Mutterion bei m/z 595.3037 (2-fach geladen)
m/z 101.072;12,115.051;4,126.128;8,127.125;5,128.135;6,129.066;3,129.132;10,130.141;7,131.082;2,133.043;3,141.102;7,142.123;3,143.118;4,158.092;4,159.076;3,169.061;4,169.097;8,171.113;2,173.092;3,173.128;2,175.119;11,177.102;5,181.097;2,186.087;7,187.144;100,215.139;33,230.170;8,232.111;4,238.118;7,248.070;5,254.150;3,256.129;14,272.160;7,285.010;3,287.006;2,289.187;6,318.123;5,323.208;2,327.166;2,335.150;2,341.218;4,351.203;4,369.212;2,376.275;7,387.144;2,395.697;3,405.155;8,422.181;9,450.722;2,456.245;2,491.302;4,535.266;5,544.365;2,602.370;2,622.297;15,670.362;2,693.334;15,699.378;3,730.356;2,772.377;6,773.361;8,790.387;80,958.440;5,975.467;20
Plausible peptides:
1. TLGQPASISC(+57.02)R - very high
Calculated monoisotopic mass: 1188.5921 Da
Precursor error: +0.6 ppm
Order not fixed by the main ion series: T1-L2
Fragment ions:
175.119 y1
335.150 y2
422.181 y3
535.266 y4
622.297 y5
693.334 y6
790.387 y7
395.697 y7++
975.467 y9
215.139 b2
272.160 b3
158.092 y1-NH3
318.123 y2-NH3
405.155 y3-NH3
772.377 y7-H2O
773.361 y7-NH3
450.722 y8-H2O++
958.440 y9-NH3
254.150 b3-H2O
187.144 a2
131.082 int(AS-CO)
141.102 int(PA-CO)
143.118 int(LG-CO)
159.076 int(AS)
169.097 int(PA)
171.113 int(LG)
186.087 int(GQ)
238.118 int(PAS-H2O)
248.070 int(SC(+57.02))
256.129 int(PAS)
369.212 int(PASI)
456.245 int(PASIS)
101.072 immonium Q
133.043 immonium C(cam)

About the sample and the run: Material from Homo sapiens was analysed. Experimental condition: material: induced sputum supernatant. Fragment ions were generated by HCD.